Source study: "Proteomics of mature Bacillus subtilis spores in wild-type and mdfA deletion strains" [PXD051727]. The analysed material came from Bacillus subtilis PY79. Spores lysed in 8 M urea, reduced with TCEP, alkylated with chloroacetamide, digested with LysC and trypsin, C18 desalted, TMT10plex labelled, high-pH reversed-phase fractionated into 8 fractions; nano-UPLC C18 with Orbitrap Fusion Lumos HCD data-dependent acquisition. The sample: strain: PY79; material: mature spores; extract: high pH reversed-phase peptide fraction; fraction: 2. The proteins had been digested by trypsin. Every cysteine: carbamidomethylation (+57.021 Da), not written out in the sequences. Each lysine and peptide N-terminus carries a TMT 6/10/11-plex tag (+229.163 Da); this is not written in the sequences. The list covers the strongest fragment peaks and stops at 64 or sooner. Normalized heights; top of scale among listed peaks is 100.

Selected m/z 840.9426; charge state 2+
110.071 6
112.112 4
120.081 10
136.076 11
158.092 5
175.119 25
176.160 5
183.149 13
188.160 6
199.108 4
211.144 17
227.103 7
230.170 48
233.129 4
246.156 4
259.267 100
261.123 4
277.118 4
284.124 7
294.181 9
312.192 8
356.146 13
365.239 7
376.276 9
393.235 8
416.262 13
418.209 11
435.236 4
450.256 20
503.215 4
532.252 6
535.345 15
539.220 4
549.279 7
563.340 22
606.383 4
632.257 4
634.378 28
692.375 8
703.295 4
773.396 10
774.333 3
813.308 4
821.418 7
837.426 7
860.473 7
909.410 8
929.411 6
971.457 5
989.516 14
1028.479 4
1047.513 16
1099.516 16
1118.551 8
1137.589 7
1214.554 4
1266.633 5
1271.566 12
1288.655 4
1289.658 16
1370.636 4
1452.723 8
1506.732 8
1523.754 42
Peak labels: 175.119 y1 +R; 416.262 y4 +AAV; 692.375 y6 +FE; 821.418 y7 +E; 1047.513 y9 +PE; 1118.551 y10 +A; 1288.655 y12 +GL; 393.235 b1 +Y; 450.256 b2 +G; 563.340 b3 +L; 634.378 b4 +A; 860.473 b6 +PE; 989.516 b7 +E; 158.092 y1-NH3; 365.239 a1; 535.345 a3; 606.383 a4; 356.146 PEE internal; 503.215 PEEF internal; 632.257 PEEFE internal; 703.295 PEEFEA internal; 120.081 imm. F; 136.076 imm. Y; 230.170 whole tag
Possible peptides: {"YGLAPEEFEAAVR": "99%"}
PTMs: only the fixed ones | Molecular formula: C74[13C]4H118N17[15N]O23 | Monoisotopic mass: 1679.8722 Da | Matched intensity: 43% | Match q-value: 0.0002 | Source protein: Phosphoserine phosphatase (serB, P94512) | Taxon: Bacillus subtilis